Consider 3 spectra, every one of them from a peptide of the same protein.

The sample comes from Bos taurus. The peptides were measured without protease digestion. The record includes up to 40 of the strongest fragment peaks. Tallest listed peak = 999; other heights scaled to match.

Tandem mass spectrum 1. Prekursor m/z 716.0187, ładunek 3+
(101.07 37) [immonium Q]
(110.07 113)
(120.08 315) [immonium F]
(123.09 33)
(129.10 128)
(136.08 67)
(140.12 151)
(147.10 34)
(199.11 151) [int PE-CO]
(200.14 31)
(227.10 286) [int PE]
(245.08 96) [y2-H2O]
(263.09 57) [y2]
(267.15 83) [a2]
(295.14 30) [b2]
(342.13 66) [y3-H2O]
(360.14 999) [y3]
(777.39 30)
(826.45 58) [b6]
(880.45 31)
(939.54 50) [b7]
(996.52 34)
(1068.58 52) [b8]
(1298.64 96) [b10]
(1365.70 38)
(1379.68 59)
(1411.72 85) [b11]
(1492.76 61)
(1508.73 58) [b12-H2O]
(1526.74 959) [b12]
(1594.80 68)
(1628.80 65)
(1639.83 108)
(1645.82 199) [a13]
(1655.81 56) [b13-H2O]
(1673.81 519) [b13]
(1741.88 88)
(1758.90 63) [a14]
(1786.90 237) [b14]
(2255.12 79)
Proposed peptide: FFKKFQIEDDLDFLPED (confidence 99%)

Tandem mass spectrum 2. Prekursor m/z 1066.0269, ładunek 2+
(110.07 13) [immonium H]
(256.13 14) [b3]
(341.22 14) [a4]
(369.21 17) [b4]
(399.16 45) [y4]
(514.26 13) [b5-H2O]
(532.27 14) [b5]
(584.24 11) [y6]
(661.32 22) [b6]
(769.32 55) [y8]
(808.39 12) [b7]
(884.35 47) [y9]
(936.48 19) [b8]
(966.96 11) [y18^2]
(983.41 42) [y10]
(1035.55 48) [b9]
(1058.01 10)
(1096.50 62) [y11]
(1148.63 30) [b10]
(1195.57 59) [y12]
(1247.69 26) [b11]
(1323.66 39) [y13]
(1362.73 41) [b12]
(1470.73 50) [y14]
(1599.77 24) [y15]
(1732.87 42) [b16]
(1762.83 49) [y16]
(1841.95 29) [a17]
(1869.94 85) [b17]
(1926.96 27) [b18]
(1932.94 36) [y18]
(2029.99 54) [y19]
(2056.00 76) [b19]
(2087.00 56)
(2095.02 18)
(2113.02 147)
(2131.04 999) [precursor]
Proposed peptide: TPGLYEFKVIVDGQNAHGEG (confidence 99%)

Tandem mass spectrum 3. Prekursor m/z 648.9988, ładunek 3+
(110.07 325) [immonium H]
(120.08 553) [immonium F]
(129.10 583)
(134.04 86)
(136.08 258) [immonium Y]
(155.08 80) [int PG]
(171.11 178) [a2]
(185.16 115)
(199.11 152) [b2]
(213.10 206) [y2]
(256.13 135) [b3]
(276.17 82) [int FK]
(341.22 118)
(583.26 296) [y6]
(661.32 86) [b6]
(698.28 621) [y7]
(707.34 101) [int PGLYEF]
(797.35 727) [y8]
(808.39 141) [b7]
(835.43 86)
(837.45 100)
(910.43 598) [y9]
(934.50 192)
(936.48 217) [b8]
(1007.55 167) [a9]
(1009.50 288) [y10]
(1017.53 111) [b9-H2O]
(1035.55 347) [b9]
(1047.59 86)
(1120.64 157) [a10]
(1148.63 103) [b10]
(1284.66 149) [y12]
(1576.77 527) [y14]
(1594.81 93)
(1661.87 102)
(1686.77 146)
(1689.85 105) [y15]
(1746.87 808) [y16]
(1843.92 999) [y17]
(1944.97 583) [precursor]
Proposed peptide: TPGLYEFKVIVDGQNAHG (confidence 99%)

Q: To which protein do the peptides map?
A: KIAA0319 like (KIAA0319L, A0AAA9SJ57).

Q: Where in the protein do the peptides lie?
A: FFKKFQIEDDLDFLPED (141-157), TPGLYEFKVIVDGQNAHG (379-396), TPGLYEFKVIVDGQNAHGEG (379-398).

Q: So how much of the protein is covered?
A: 4% coverage, from 37 of 1055 residues.